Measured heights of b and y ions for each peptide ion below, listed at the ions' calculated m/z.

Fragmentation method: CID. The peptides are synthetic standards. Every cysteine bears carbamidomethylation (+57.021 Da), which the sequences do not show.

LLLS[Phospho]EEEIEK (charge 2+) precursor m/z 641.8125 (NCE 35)
[227.175, 72] b(2)
[276.155, 25] y(2)
[324.166, 4] y(5)²⁺
[340.259, 20] b(3)
[389.239, 46] y(3)
[472.186, 12] y(7)²⁺
[507.258, 22] b(4)
[518.282, 47] y(4)
[528.728, 100] y(8)²⁺
[585.271, 66] y(9)²⁺
[647.325, 11] y(5)
[765.343, 10] b(6)
[776.367, 25] y(6)
[894.386, 16] b(7)
[943.366, 78] y(7)
[1007.470, 12] b(8)
[1056.450, 97] y(8)
[1136.512, 17] b(9)
[1169.534, 2] y(9)

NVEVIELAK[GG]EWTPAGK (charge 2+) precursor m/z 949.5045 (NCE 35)
[275.171, 2] y(3)
[343.161, 13] b(3)
[372.224, 100] y(4)
[442.230, 23] b(4)
[473.272, 49] y(5)
[515.769, 9] y(8)²⁺
[551.288, 6] y(9)²⁺
[555.314, 17] b(5)
[555.811, 13] b(9)²⁺
[620.333, 10] b(10)²⁺
[659.351, 44] y(6)
[672.351, 5] y(11)²⁺
[684.356, 23] b(6)
[713.372, 7] b(11)²⁺
[728.893, 6] y(12)²⁺
[763.896, 12] b(12)²⁺
[778.428, 21] y(13)²⁺
[788.394, 54] y(7)
[797.440, 38] b(7)
[812.422, 8] b(13)²⁺
[842.949, 20] y(14)²⁺
[847.941, 9] b(14)²⁺
[868.477, 58] b(8)
[876.452, 18] b(15)²⁺
[892.483, 86] y(15)²⁺
[1030.532, 68] y(8)
[1101.569, 74] y(9)
[1110.615, 17] b(9)
[1214.653, 33] y(10)
[1239.658, 20] b(10)
[1343.695, 38] y(11)
[1425.737, 42] b(11)
[1456.779, 22] y(12)
[1526.785, 85] b(12)
[1555.848, 4] y(13)
[1623.838, 2] b(13)
[1684.891, 2] y(14)
[1694.875, 10] b(14)
[1751.896, 12] b(15)

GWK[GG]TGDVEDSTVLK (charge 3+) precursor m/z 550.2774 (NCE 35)
[243.627, 5] b(3)²⁺
[244.108, 19] b(2)
[260.197, 5] y(2)
[274.176, 1] y(5)²⁺
[322.661, 1] b(5)²⁺
[331.690, 2] y(6)²⁺
[359.265, 3] y(3)
[380.175, 3] b(6)²⁺
[396.211, 7] y(7)²⁺
[429.709, 27] b(7)²⁺
[445.745, 10] y(8)²⁺
[460.313, 6] y(4)
[486.246, 24] b(3)
[494.230, 34] b(8)²⁺
[503.259, 6] y(9)²⁺
[531.769, 21] y(10)²⁺
[582.293, 32] y(11)²⁺
[587.294, 6] b(4)
[595.260, 5] b(10)²⁺
[644.315, 7] b(5)
[645.784, 4] b(11)²⁺
[662.372, 47] y(6)
[695.318, 14] b(12)²⁺
[703.362, 100] y(12)²⁺
[751.860, 13] b(13)²⁺
[759.342, 15] b(6)
[791.415, 40] y(7)
[796.402, 2] y(13)²⁺
[858.410, 11] b(7)
[890.483, 2] y(8)

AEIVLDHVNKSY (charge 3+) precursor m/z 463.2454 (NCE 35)
[182.081, 11] y(1)
[201.087, 10] b(2)
[256.129, 1] y(4)²⁺
[269.113, 1] y(2)
[314.171, 3] b(3)
[397.208, 5] y(3)
[413.239, 5] b(4)
[431.706, 2] y(7)²⁺
[488.248, 7] y(8)²⁺
[496.264, 4] b(9)²⁺
[537.783, 20] y(9)²⁺
[594.325, 65] y(10)²⁺
[603.828, 100] b(11)²⁺
[658.846, 4] y(11)²⁺

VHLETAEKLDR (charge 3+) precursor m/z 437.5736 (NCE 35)
[175.119, 5] y(1)
[237.135, 39] b(2)
[240.134, 1] b(4)²⁺
[266.166, 2] y(4)²⁺
[290.146, 3] y(2)
[330.687, 1] y(5)²⁺
[350.219, 6] b(3)
[366.206, 1] y(6)²⁺
[403.230, 12] y(3)
[416.730, 21] y(7)²⁺
[479.261, 4] b(4)
[481.251, 14] y(8)²⁺
[531.325, 5] y(4)
[537.793, 100] y(9)²⁺
[568.801, 9] b(10)²⁺
[580.309, 1] b(5)
[606.323, 14] y(10)²⁺
[651.346, 3] b(6)
[660.367, 3] y(5)
[731.405, 1] y(6)
[780.389, 4] b(7)
[832.452, 2] y(7)

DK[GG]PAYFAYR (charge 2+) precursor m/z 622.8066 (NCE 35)
[338.182, 2] y(2)
[358.172, 25] b(2)
[409.219, 4] y(3)
[444.224, 2] y(7)²⁺
[526.262, 2] b(4)
[556.288, 9] y(4)
[565.293, 30] y(8)²⁺
[689.325, 4] b(5)
[719.351, 5] y(5)
[790.388, 2] y(6)
[836.394, 2] b(6)
[887.441, 100] y(7)
[907.431, 1] b(7)
[1070.494, 1] b(8)